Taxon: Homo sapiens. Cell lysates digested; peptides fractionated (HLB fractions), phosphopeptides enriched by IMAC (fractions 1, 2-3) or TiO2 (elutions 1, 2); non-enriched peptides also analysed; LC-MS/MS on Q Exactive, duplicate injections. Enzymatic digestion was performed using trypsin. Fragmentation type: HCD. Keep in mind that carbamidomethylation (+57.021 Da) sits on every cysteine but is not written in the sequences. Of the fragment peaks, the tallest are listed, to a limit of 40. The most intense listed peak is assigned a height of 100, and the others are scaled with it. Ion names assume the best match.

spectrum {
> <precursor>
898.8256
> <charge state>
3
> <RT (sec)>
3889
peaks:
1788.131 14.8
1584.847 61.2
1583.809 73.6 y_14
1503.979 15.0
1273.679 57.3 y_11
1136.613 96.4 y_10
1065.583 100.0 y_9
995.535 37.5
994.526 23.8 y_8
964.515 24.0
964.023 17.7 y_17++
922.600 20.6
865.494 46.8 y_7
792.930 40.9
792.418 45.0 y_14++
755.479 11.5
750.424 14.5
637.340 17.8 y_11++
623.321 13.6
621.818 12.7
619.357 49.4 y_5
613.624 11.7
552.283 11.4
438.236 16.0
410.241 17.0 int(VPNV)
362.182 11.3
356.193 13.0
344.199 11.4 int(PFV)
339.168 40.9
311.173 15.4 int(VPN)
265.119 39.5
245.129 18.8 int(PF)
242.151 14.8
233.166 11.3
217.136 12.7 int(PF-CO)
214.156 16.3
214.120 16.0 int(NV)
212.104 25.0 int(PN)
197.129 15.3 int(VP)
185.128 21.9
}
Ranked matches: {"KLNVNAKPFVPNVHAAEFVPSFLR": "fairly confident"}
Molecular formula: C127H196N34O31
Theoretical neutral mass: 2693.4806 Da
Intensity explained: 58%
Backbone bonds with an ion: 8 of 23
From protein: Eukaryotic peptide chain release factor GTP-binding subunit ERF3B (GSPT2, Q8IYD1)
Taxon: Homo sapiens